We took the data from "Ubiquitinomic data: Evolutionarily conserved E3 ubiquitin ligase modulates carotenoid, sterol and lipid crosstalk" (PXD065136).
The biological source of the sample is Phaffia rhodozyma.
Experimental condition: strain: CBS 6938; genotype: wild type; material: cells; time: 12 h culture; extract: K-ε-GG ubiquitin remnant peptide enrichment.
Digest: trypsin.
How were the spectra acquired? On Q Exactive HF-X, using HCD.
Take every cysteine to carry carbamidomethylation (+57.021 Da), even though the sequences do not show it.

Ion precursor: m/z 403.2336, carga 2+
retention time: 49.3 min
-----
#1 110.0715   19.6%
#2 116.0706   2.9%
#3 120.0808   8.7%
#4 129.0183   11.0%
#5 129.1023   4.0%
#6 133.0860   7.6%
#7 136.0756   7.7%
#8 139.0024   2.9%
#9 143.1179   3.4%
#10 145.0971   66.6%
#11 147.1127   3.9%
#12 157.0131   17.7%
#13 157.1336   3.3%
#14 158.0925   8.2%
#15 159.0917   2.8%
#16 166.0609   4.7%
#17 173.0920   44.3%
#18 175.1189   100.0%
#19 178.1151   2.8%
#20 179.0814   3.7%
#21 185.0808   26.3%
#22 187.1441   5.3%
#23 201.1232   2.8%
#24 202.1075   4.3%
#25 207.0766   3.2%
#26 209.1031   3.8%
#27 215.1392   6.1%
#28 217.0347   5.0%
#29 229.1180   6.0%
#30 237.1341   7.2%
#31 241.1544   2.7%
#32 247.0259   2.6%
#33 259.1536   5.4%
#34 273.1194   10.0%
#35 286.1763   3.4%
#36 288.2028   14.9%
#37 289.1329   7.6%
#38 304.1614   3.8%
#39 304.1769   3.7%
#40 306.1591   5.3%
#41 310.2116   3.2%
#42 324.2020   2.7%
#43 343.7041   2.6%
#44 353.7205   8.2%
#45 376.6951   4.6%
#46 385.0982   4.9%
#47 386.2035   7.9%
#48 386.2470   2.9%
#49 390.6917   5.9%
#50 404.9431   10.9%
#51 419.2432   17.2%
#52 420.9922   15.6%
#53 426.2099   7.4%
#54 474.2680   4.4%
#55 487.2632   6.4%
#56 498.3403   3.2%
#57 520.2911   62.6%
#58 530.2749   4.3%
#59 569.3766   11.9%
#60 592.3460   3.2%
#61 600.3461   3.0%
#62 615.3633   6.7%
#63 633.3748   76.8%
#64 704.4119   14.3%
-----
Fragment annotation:
ion	m/z
a2	145.0971
y1-17	158.0925
b2	173.0920
y1	175.1189
internal LT-28	187.1441
internal LT	215.1392
b3	286.1763
y2-17	289.1329
y2	306.1591
y6-18(2+)	343.7041
y3	419.2432
y4	520.2911
y5-18	615.3633
y5	633.3748
y6	704.4119
Likeliest peptide: TALTLMR (confidence 0.99)
PTMs: none; Chemical formula: C34H64N10O10S; Error: -0.1 ppm; Explained intensity: 57%; Backbone bonds with an ion: 6 of 6; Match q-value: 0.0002; Neutral mass: 804.453 Da